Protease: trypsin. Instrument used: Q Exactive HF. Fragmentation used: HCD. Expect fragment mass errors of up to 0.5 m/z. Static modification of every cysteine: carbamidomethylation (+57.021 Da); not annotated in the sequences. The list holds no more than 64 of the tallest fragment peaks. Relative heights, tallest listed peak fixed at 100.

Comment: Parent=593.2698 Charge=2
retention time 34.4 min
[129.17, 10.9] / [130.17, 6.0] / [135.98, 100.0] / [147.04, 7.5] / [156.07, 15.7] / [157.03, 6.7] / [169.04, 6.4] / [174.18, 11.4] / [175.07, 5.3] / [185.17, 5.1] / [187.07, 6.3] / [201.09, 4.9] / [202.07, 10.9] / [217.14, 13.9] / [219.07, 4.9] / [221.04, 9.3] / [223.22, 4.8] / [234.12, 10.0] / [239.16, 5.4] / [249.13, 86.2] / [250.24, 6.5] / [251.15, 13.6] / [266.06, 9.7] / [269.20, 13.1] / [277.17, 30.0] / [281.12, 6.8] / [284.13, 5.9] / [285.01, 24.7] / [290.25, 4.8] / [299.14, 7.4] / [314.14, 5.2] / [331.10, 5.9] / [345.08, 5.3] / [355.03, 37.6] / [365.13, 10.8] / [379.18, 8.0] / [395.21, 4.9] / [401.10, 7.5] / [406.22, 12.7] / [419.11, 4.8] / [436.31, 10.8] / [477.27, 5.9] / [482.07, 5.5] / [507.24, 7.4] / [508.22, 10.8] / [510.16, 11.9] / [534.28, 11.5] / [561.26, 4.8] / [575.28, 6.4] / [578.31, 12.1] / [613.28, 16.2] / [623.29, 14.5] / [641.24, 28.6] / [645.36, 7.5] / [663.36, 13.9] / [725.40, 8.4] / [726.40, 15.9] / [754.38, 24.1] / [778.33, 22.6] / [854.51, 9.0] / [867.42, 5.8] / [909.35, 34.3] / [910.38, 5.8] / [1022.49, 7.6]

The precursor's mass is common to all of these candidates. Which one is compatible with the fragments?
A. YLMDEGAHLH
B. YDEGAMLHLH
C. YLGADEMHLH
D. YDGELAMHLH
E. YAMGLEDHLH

A (YLMDEGAHLH).

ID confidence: confident, 99%
Peaks accounted for: 156.07 = y1+, 269.20 = y2+, 406.22 = y3+, 477.27 = y4+, 534.28 = y5+, 663.36 = y6+, 778.33 = y7+, 909.35 = y8+, 1022.49 = y9+, 277.17 = b2+, 251.15 = y2-H2O+, 645.36 = y6-H2O+, 249.13 = a2+, 910.38 = y8+ M+1